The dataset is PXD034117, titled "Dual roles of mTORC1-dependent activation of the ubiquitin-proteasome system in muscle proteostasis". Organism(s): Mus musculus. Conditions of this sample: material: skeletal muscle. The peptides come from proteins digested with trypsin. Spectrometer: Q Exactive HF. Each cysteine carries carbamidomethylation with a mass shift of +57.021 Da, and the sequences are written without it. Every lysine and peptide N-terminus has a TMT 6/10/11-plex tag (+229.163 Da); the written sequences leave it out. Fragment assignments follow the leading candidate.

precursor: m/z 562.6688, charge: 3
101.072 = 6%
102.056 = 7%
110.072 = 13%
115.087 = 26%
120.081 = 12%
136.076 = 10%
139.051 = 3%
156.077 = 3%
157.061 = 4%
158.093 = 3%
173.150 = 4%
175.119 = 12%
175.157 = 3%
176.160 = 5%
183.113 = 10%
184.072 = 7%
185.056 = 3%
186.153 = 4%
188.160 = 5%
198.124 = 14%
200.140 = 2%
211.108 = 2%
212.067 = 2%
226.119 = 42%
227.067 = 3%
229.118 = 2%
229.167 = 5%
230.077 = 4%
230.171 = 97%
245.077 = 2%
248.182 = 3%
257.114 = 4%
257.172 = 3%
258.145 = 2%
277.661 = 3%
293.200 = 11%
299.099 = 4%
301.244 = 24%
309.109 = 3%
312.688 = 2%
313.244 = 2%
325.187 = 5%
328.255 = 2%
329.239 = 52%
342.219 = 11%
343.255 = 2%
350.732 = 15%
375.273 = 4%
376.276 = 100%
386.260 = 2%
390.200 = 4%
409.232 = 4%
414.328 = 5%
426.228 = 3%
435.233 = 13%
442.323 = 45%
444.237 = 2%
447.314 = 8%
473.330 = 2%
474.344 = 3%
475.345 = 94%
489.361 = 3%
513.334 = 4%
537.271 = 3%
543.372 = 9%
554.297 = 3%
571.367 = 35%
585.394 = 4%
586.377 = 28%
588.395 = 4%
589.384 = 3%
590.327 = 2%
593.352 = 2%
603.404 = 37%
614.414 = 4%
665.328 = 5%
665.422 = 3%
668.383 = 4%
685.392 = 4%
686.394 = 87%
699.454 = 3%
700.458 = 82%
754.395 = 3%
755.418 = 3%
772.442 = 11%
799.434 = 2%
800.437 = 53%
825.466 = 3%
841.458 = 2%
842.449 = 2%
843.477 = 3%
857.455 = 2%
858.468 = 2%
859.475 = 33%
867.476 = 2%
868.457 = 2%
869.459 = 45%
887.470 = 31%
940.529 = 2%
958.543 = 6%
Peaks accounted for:
m/z 376.276: y1
m/z 475.345: y2
m/z 603.404: y3
m/z 700.458: y4
m/z 350.732: y4²⁺
m/z 329.239: b1
m/z 442.323: b2
m/z 571.367: b3
m/z 686.394: b4
m/z 800.437: b5
m/z 887.470: b6
m/z 585.394: y3-H2O
m/z 586.377: y3-NH3
m/z 342.219: y4-NH3²⁺
m/z 668.383: b4-H2O
m/z 869.459: b6-H2O
m/z 301.244: a1
m/z 414.328: a2
m/z 543.372: a3
m/z 772.442: a5
m/z 859.475: a6
m/z 198.124: int PQ-CO
m/z 226.119: int PQ
m/z 227.067: int ED-H2O
m/z 230.077: int DN
m/z 245.077: int ED
m/z 325.187: int VPQ
m/z 101.072: Q immonium
m/z 102.056: E immonium
m/z 230.171: tag ion
Possible identities:
1) VLEDNSVPQVK (99%)
Modified residues: only the fixed ones; Theoretical neutral mass: 1684.9765 Da; Cleavages seen: 10 of 10; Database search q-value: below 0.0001; Source protein: Pyruvate dehydrogenase E1 component subunit beta, mitochondrial (Pdhb, Q9D051); Protein positions: 337-347